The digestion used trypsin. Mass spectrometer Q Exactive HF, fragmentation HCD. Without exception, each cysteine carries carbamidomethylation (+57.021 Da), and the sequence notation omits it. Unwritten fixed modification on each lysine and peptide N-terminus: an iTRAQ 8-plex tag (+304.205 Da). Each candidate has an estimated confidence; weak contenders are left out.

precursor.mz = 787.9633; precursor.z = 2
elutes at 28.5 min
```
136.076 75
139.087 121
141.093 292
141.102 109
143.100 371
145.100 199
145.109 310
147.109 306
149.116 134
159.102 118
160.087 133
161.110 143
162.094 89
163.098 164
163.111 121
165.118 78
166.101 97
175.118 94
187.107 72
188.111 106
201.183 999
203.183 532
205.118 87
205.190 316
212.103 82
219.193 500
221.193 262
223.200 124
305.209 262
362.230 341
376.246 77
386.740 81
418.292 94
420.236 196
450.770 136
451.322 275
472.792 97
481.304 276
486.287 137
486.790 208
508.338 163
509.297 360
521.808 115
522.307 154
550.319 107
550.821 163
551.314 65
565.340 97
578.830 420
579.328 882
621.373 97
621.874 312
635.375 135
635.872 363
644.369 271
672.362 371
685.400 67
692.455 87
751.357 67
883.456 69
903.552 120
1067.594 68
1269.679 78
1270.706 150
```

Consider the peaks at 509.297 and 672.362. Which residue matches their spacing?
Taking the difference yields 163.065, in agreement with tyrosine (Y), residue mass 163.063.

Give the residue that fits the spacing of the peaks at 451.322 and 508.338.
The gap equals 57.016 and corresponds to glycine (G), which has a residue mass of 57.021.

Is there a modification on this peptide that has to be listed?
No.

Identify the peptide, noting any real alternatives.
GFYPNLAGK
Conf.: good, 90%

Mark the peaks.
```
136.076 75 immonium Y
139.087 121 ?
141.093 292 ?
141.102 109 ?
143.100 371 ?
145.100 199 ?
145.109 310 ?
147.109 306 ?
149.116 134 ?
159.102 118 ?
160.087 133 ?
161.110 143 ?
162.094 89 ?
163.098 164 ?
163.111 121 ?
165.118 78 ?
166.101 97 ?
175.118 94 ?
187.107 72 ?
188.111 106 ?
201.183 999 ?
203.183 532 ?
205.118 87 ?
205.190 316 ?
212.103 82 ?
219.193 500 ?
221.193 262 ?
223.200 124 ?
305.209 262 tag ion
362.230 341 b1
376.246 77 ?
386.740 81 ?
418.292 94 ?
420.236 196 ?
450.770 136 ?
451.322 275 y1
472.792 97 ?
481.304 276 a2
486.287 137 ?
486.790 208 ?
508.338 163 y2
509.297 360 b2
521.808 115 ?
522.307 154 ?
550.319 107 ?
550.821 163 ?
551.314 65 ?
565.340 97 ?
578.830 420 ?
579.328 882 ?
621.373 97 ?
621.874 312 ?
635.375 135 ?
635.872 363 ?
644.369 271 a3
672.362 371 b3
685.400 67 ?
692.455 87 y4
751.357 67 ?
883.456 69 b5
903.552 120 y6
1067.594 68 b7
1269.679 78 ?
1270.706 150 ?
```